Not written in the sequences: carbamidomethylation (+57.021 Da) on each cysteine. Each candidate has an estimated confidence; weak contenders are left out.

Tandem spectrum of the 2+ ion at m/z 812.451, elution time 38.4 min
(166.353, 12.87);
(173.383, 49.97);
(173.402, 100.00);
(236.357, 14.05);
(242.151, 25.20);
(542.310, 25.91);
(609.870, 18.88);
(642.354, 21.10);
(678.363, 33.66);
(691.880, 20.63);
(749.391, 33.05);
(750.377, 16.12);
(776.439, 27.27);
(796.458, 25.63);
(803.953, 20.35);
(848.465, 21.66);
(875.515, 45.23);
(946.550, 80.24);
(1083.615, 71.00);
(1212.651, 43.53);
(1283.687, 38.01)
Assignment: AGIVAEHAVAFALAQR (0.90)
Mods: none
Calculated monoisotopic mass: 1622.8893 Da
Share of listed intensity explained: 68%
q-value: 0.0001
From protein: Carbon monoxide dehydrogenase large chain (cutL4, A0A0D8FQ56)
Residues: 248-263
Organism: Ferrimicrobium acidiphilum
Neutral mass: 1622.887 Da
Order not shown by the fragments: A1-I3, A10-R16
What each peak is:
y7+ 776.439
y8+ 875.515
y9+ 946.550
y10+ 1083.615
y10++ 542.310
y11+ 1212.651
y12+ 1283.687
y12++ 642.354
y13++ 691.880
b3+ 242.151
b7+ 678.363
b8+ 749.391
b9+ 848.465
precursor-NH3++ 803.953

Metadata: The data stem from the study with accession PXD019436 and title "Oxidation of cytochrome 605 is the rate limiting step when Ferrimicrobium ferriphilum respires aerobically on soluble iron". Derived from Ferrimicrobium acidiphilum DSM 19497. Sample details: run type: fraction series; strain: DSM 19497; material: cells; fraction: basic reverse phase fraction 02. Proteolysis: trypsin. For these measurements the instrument was Orbitrap Fusion and fragmentation was done by HCD.